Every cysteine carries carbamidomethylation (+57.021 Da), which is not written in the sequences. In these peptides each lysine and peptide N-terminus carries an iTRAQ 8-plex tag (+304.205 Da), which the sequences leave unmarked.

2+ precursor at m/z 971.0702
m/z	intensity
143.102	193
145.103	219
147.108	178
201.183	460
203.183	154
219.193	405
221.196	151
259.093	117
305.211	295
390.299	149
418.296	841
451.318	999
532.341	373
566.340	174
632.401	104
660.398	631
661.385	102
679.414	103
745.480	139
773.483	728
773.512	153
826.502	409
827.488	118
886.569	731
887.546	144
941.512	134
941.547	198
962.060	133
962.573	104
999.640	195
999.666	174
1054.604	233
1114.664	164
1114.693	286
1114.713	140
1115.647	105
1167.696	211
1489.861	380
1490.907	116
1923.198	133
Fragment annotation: 305.211 whole tag, 390.299 a1+, 418.296 b1+, 451.318 y1+, 532.341 b2+, 566.340 y2+, 632.401 a3+, 660.398 b3+, 773.483 b4+, 826.502 y4+, 886.569 b5+, 941.512 y5+, 962.060 precursor-NH3++, 999.640 b6+, 1054.604 y6+, 1114.664 b7+, 1167.696 y7+, 1489.861 b10+
Best candidate: INQLIIDFLDK as its M+1 isotope (90%)
Mods: only the fixed ones
Molecular formula: C76[13C]14H150N20[15N]2O24
Calculated monoisotopic mass: 1939.1604 Da
Order taken from the database: F8-L9

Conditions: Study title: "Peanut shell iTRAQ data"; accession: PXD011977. Biological source: Arachis hypogaea. Sample conditions: run type: fraction series; material: shell; extract: high-pH reversed-phase peptide fraction; itraq channels: mixed treatment conditions. Cleaved with trypsin. Instrument: TripleTOF 5600.